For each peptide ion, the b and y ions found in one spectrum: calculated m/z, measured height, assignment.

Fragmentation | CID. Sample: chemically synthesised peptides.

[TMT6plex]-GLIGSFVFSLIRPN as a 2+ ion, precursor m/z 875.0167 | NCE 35
400.276 97 b2+
473.279 1 y8++
499.299 6 y4+
513.360 68 b3+
546.814 2 y9++
570.381 33 b4+
590.330 1 y10++
612.383 8 y5+
618.840 3 y11++
657.413 40 b5+
675.382 3 y12++
699.415 19 y6+
731.924 4 y13++
804.482 68 b6+
808.990 25 b13++
846.483 30 y7+
903.550 83 b7+
945.552 24 y8+
1050.619 39 b8+
1092.620 24 y9+
1137.651 33 b9+
1179.652 19 y10+
1236.674 100 y11+
1250.735 18 b10+
1349.758 43 y12+
1363.819 30 b11+
1462.842 9 y13+
1519.920 15 b12+

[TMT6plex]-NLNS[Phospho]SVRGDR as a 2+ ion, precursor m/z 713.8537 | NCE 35
290.146 3 y2+
301.672 2 y5++
344.213 12 b1+
345.188 4 y6++
347.167 10 y3+
428.687 3 y7++
457.297 11 b2+
485.709 9 y8++
503.268 5 y4+
542.251 8 y9++
569.284 8 b8++
571.340 30 b3+
602.337 11 y5+
626.798 25 b9++
689.369 29 y6+
738.339 2 b4+
825.371 2 b5+
856.367 8 y7+
924.439 4 b6+
970.410 7 y8+
1080.540 15 b7+
1083.494 6 y9+
1137.562 8 b8+
1252.589 100 b9+

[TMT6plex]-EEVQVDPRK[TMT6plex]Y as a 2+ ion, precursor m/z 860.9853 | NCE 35
488.255 3 b2+
587.324 2 b3+
681.883 2 y9++
715.382 3 b4+
770.448 1 b9++
792.493 100 y4+
814.451 3 b5+
929.478 92 b6+

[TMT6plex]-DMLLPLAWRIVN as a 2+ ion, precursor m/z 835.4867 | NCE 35
345.197 28 b1+
476.238 30 b2+
484.787 2 y8++
501.314 5 y4+
589.322 55 b3+
663.392 25 y11++
687.394 4 y5+
702.406 87 b4+
719.926 21 b10++
758.431 7 y6+
769.460 63 b11++
799.459 18 b5+
871.515 2 y7+
912.543 17 b6+
968.568 100 y8+
983.580 25 b7+
1081.652 20 y9+
1194.736 8 y10+
1325.760 14 b9+

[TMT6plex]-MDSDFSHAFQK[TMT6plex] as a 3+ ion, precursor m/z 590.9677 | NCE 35
361.211 1 b1+
376.276 24 y1+
430.253 13 y5++
473.769 3 y6++
476.238 12 b2+
504.334 33 y2+
525.232 48 b7++
547.303 29 y7++
560.750 100 b8++
563.270 4 b3+
634.284 26 b9++
648.333 10 y9++
651.403 85 y3+
678.297 36 b4+
698.314 15 b10++
705.846 5 y10++
722.440 44 y4+
825.365 10 b5+
859.499 2 y5+
912.397 34 b6+
1049.456 2 b7+